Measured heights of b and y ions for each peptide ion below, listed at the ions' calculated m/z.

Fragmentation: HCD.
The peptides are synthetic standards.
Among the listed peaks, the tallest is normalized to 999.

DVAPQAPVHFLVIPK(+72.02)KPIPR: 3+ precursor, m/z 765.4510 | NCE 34
MZ: 175.119, i: 70, annotation: y1
MZ: 215.103, i: 530, annotation: b2
MZ: 272.172, i: 59, annotation: y2
MZ: 286.140, i: 78, annotation: b3
MZ: 383.193, i: 7, annotation: b4
MZ: 405.763, i: 7, annotation: y6 2+
MZ: 454.290, i: 263, annotation: y7 2+
MZ: 482.309, i: 216, annotation: y4
MZ: 510.832, i: 37, annotation: y8 2+
MZ: 531.772, i: 7, annotation: b10 2+
MZ: 610.404, i: 64, annotation: y5
MZ: 690.442, i: 18, annotation: y11 2+
MZ: 758.972, i: 103, annotation: y12 2+
MZ: 778.409, i: 24, annotation: b8
MZ: 808.506, i: 10, annotation: y13 2+
MZ: 810.520, i: 59, annotation: y6
MZ: 857.032, i: 210, annotation: y14 2+
MZ: 892.551, i: 153, annotation: y15 2+
MZ: 907.572, i: 999, annotation: y7
MZ: 956.580, i: 35, annotation: y16 2+
MZ: 1005.107, i: 340, annotation: y17 2+
MZ: 1020.656, i: 254, annotation: y8
MZ: 1040.625, i: 69, annotation: y18 2+
MZ: 1119.725, i: 207, annotation: y9
MZ: 1175.621, i: 31, annotation: b11
MZ: 1232.809, i: 209, annotation: y10
MZ: 1274.689, i: 41, annotation: b12
MZ: 1379.877, i: 166, annotation: y11
MZ: 1387.773, i: 19, annotation: b13
MZ: 1516.936, i: 63, annotation: y12
MZ: 1616.005, i: 22, annotation: y13
MZ: 1713.057, i: 28, annotation: y14

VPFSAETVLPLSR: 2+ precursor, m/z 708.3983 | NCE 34
MZ: 175.119, i: 212, annotation: y1
MZ: 197.128, i: 49, annotation: b2
MZ: 262.151, i: 38, annotation: y2
MZ: 344.197, i: 35, annotation: b3
MZ: 375.235, i: 24, annotation: y3
MZ: 393.248, i: 18, annotation: y7 2+
MZ: 431.229, i: 27, annotation: b4
MZ: 472.288, i: 999, annotation: y4
MZ: 631.309, i: 17, annotation: b6
MZ: 785.488, i: 884, annotation: y7
MZ: 914.531, i: 18, annotation: y8
MZ: 985.568, i: 155, annotation: y9

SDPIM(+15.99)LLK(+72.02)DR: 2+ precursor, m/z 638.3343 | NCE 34
MZ: 175.119, i: 353, annotation: y1
MZ: 203.066, i: 74, annotation: b2
MZ: 290.146, i: 113, annotation: y2
MZ: 300.119, i: 248, annotation: b3
MZ: 413.203, i: 56, annotation: b4
MZ: 432.236, i: 30, annotation: y6 2+
MZ: 488.778, i: 92, annotation: y7 2+
MZ: 490.262, i: 384, annotation: y3
MZ: 537.305, i: 694, annotation: y8 2+
MZ: 560.238, i: 71, annotation: b5
MZ: 603.346, i: 498, annotation: y4
MZ: 673.323, i: 19, annotation: b6
MZ: 716.430, i: 681, annotation: y5
MZ: 786.407, i: 19, annotation: b7
MZ: 863.466, i: 999, annotation: y6
MZ: 976.550, i: 198, annotation: y7
MZ: 1073.602, i: 126, annotation: y8

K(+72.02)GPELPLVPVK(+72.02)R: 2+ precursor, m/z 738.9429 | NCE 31
MZ: 175.119, i: 232, annotation: y1
MZ: 258.145, i: 164, annotation: b2
MZ: 355.198, i: 85, annotation: b3
MZ: 375.235, i: 27, annotation: y2
MZ: 404.234, i: 3, annotation: b7 2+
MZ: 440.784, i: 15, annotation: y7 2+
MZ: 474.303, i: 5, annotation: y3
MZ: 484.240, i: 130, annotation: b4
MZ: 497.326, i: 4, annotation: y8 2+
MZ: 571.356, i: 320, annotation: y4
MZ: 597.324, i: 99, annotation: b5
MZ: 610.374, i: 25, annotation: y10 2+
MZ: 670.425, i: 69, annotation: y5
MZ: 694.377, i: 9, annotation: b6
MZ: 783.509, i: 47, annotation: y6
MZ: 807.461, i: 9, annotation: b7
MZ: 880.561, i: 999, annotation: y7
MZ: 906.529, i: 40, annotation: b8
MZ: 993.646, i: 118, annotation: y8
MZ: 1122.688, i: 19, annotation: y9
MZ: 1219.741, i: 42, annotation: y10
MZ: 1276.762, i: 47, annotation: y11
MZ: 1302.767, i: 1, annotation: b11

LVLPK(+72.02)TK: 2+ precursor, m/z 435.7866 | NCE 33
MZ: 147.113, i: 116, annotation: y1
MZ: 213.160, i: 534, annotation: b2
MZ: 248.160, i: 50, annotation: y2
MZ: 273.168, i: 89, annotation: y4 2+
MZ: 329.710, i: 17, annotation: y5 2+
MZ: 448.277, i: 206, annotation: y3
MZ: 545.329, i: 999, annotation: y4
MZ: 658.413, i: 532, annotation: y5
MZ: 757.482, i: 67, annotation: y6

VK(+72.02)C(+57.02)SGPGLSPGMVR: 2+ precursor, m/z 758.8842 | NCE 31
MZ: 175.119, i: 208, annotation: y1
MZ: 274.187, i: 80, annotation: y2
MZ: 300.192, i: 999, annotation: b2
MZ: 405.228, i: 16, annotation: y3
MZ: 457.250, i: 68, annotation: y9 2+
MZ: 462.249, i: 69, annotation: y4
MZ: 485.761, i: 40, annotation: y10 2+
MZ: 559.302, i: 584, annotation: y5
MZ: 604.276, i: 19, annotation: b5
MZ: 646.334, i: 622, annotation: y6
MZ: 671.828, i: 8, annotation: b13 2+
MZ: 701.329, i: 2, annotation: b6
MZ: 816.440, i: 106, annotation: y8
MZ: 871.434, i: 8, annotation: b8
MZ: 913.492, i: 644, annotation: y9
MZ: 970.514, i: 417, annotation: y10
MZ: 1057.546, i: 653, annotation: y11
MZ: 1112.541, i: 5, annotation: b11

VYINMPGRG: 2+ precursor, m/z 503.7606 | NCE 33
MZ: 232.140, i: 24, annotation: y2
MZ: 263.139, i: 512, annotation: b2
MZ: 289.162, i: 25, annotation: y3
MZ: 376.223, i: 237, annotation: b3
MZ: 386.215, i: 588, annotation: y4
MZ: 517.255, i: 297, annotation: y5
MZ: 631.298, i: 963, annotation: y6
MZ: 744.382, i: 999, annotation: y7
MZ: 907.445, i: 149, annotation: y8

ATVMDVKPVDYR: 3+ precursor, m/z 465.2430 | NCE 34
MZ: 173.092, i: 128, annotation: b2
MZ: 175.119, i: 123, annotation: y1
MZ: 272.160, i: 8, annotation: b3
MZ: 325.169, i: 69, annotation: y5 2+
MZ: 338.182, i: 999, annotation: y2
MZ: 389.216, i: 67, annotation: y6 2+
MZ: 438.751, i: 24, annotation: y7 2+
MZ: 453.209, i: 56, annotation: y3
MZ: 496.264, i: 30, annotation: y8 2+
MZ: 552.278, i: 44, annotation: y4
MZ: 561.784, i: 62, annotation: y9 2+
MZ: 611.318, i: 22, annotation: y10 2+
MZ: 649.330, i: 936, annotation: y5
MZ: 777.425, i: 194, annotation: y6
MZ: 876.494, i: 93, annotation: y7
MZ: 991.521, i: 136, annotation: y8
MZ: 1122.561, i: 43, annotation: y9